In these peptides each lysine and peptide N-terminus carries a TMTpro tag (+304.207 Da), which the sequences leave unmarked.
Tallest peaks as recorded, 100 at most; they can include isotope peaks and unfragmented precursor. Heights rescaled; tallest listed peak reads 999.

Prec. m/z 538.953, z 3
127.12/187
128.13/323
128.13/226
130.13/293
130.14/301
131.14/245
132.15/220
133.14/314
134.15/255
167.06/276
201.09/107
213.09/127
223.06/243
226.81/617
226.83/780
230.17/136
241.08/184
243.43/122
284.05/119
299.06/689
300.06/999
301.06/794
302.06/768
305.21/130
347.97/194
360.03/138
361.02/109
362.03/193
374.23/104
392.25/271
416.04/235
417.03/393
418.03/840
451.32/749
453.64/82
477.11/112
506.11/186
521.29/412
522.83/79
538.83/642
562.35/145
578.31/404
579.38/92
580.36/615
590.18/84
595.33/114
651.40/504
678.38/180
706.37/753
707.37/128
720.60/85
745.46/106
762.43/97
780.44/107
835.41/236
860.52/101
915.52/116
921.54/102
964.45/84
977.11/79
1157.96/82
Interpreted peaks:
y1: 451.32
y2: 580.36
y3: 651.40
y4: 780.44
b1: 392.25
b2: 521.29
b3: 578.31
b4: 706.37
b5: 835.41
b6: 964.45
y2-H2O: 562.35
y4-H2O: 762.43
a4: 678.38
intact tag: 305.21
reporter: 127.12
reporter: 128.13
reporter: 128.13
reporter: 130.13
reporter: 130.14
reporter: 131.14
reporter: 132.15
reporter: 133.14
reporter: 134.15
b4+i: 707.37
Proposed sequence: SQ[Deamidated]GQEEAEK - 0.99
PTMs: deamidation on Q2
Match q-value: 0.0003
Stretches of unproven order: none

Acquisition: Digestion protease: trypsin. Spectra were acquired on Orbitrap Fusion Lumos.